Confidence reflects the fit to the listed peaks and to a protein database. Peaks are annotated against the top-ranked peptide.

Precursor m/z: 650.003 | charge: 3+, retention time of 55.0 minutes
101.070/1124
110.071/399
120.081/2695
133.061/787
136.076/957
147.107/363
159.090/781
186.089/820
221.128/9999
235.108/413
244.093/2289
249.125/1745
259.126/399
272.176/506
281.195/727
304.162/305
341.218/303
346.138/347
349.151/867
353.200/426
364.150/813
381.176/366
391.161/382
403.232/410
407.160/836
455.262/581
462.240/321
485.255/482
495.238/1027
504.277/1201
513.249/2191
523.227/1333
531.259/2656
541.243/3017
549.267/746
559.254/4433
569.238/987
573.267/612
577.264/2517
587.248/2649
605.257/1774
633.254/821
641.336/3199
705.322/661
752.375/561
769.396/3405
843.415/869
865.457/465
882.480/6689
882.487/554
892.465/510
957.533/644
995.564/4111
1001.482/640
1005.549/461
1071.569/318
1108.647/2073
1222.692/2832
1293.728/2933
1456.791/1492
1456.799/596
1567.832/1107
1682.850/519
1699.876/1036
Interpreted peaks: y2 +ER 304.16, y3 +V 403.23, y4 +T 504.28, y5 +H 641.34, y6 +Q 769.40, y7 +L 882.48, y8 +I 995.56, y9 +L 1108.65, y10 +N 1222.69, y11 +A 1293.73, y12 +Y 1456.79, y14 +DQ 1699.88, b2 +TF 249.13, b3 +D 364.15, y6-NH3 752.38, y7-NH3 865.46, y13-NH3 1567.83, y14-NH3 1682.85, b3-H2O 346.14, a2 221.13, int(AN) 186.09, int(YA) 235.11, int(DQ) 244.09, int(NLI) 341.22, int(YAN) 349.15, int(FDQ) 391.16, int(DQY) 407.16, immonium Q 101.07, immonium H 110.07, immonium F 120.08, immonium Y 136.08
Proposed peptides:
* TFDQYANLILQHTVER	0.99
Modifications: none | Calculated mass: 1946.9850 Da | Explained intensity: 61% | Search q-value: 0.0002 | Neutral mass: 1946.987 Da

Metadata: Digested with trypsin.